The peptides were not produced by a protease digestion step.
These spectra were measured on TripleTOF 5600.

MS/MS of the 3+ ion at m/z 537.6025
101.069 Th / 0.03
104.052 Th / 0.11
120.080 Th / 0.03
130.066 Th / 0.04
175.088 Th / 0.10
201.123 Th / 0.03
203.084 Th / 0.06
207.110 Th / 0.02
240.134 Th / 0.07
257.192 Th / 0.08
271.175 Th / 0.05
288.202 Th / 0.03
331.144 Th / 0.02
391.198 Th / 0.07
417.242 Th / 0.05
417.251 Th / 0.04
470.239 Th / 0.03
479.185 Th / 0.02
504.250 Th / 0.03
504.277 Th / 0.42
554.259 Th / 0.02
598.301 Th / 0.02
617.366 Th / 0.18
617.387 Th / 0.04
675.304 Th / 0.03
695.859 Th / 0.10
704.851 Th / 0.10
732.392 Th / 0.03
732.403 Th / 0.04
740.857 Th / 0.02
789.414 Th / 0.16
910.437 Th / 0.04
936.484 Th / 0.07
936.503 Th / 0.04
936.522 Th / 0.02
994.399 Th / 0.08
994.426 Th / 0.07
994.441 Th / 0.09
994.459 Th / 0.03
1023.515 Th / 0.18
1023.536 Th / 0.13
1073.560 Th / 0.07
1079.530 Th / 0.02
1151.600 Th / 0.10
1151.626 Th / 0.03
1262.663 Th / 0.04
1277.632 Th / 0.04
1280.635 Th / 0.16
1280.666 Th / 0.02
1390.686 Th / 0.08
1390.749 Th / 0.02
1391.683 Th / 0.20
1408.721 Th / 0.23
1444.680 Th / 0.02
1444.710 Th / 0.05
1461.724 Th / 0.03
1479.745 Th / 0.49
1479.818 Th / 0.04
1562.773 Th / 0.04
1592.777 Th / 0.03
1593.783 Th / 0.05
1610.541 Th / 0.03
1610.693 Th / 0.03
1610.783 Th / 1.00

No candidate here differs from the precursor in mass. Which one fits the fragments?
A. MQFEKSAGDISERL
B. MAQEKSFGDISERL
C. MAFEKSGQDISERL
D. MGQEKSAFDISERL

Select B (MAQEKSFGDISERL).

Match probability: 99%
Identified fragments: [(288.20, "y2+"), (417.24, "y3+"), (504.28, "y4+"), (617.37, "y5+"), (732.39, "y6+"), (789.41, "y7+"), (936.48, "y8+"), (1023.52, "y9+"), (1151.60, "y10+"), (1280.64, "y11+"), (1408.72, "y12+"), (704.85, "y12++"), (470.24, "y12+++"), (203.08, "b2+"), (331.14, "b3+"), (675.30, "b6+"), (994.43, "b9+"), (554.26, "b10++"), (1479.75, "b13+"), (271.18, "y2-NH3+"), (1262.66, "y11-H2O+"), (1390.69, "y12-H2O+"), (1391.68, "y12-NH3+"), (695.86, "y12-H2O++"), (1461.72, "b13-H2O+"), (175.09, "a2+"), (1610.78, "prec+"), (201.12, "int. IS"), (101.07, "Q immonium"), (104.05, "M immonium"), (120.08, "F immonium")]